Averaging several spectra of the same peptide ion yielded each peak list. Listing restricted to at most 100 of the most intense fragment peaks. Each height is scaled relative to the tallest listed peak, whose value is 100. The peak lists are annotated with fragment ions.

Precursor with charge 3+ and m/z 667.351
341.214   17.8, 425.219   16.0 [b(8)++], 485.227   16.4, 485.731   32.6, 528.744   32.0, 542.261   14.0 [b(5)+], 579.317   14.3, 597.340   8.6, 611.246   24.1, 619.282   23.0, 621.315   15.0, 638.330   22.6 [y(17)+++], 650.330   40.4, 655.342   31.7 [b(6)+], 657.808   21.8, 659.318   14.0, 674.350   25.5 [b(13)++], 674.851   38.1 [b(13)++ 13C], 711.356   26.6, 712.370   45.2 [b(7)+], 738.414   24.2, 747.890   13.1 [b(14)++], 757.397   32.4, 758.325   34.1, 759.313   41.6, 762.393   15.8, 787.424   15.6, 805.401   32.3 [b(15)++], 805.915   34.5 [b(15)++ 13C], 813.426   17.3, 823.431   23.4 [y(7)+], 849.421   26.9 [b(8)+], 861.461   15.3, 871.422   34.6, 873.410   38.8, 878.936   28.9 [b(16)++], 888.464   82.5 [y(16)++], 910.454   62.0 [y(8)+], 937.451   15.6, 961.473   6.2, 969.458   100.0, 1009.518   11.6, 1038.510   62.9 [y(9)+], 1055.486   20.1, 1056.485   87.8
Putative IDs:
1) SHGFLLGHLQSLGFDFPK [99%]
Calculated mass: 1999.0316 Da
Backbone bonds with an ion: 13 of 17

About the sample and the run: The sample was taken from Zea mays. Peptide fragmentation: CID.